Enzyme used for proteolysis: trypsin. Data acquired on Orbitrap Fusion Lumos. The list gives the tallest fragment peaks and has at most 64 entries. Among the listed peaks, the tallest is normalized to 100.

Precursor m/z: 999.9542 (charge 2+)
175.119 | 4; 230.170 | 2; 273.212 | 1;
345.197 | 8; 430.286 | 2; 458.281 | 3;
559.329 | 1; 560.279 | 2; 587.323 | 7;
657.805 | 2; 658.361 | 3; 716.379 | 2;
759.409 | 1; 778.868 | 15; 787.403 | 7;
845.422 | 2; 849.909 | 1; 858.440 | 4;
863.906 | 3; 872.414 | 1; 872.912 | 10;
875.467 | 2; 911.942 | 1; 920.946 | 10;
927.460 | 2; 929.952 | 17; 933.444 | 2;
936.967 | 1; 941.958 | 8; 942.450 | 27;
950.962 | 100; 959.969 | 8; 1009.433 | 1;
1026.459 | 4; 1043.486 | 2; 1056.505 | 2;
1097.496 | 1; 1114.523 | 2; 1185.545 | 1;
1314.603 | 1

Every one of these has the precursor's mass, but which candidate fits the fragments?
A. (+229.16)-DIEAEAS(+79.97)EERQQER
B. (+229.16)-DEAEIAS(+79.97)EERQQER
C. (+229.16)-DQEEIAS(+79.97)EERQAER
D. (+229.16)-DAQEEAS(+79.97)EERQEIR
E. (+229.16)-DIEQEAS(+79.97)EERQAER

The answer is A. Count of matched b and y ions: 10 for A, 7 for B, 2 for C, 2 for D and 4 for E.

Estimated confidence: very strong, 99%
Ions assigned:
- y1, 175.119
- y4, 560.279
- y5, 716.379
- y6, 845.422
- b1, 345.197
- b2, 458.281
- b3, 587.323
- b4, 658.361
- b5, 787.403
- b6, 858.440
- y8-98, 1043.486
- y9-98, 1114.523
- y11-98, 1314.603
- y11-98^2, 657.805
- y13-98^2, 778.868
- b7-98, 927.460
- b8-98, 1056.505
- b9-98, 1185.545
- b13-98^2, 863.906
- a2, 430.286
- a3, 559.329
- a5, 759.409
- parent-98^2, 950.962
- intact tag, 230.170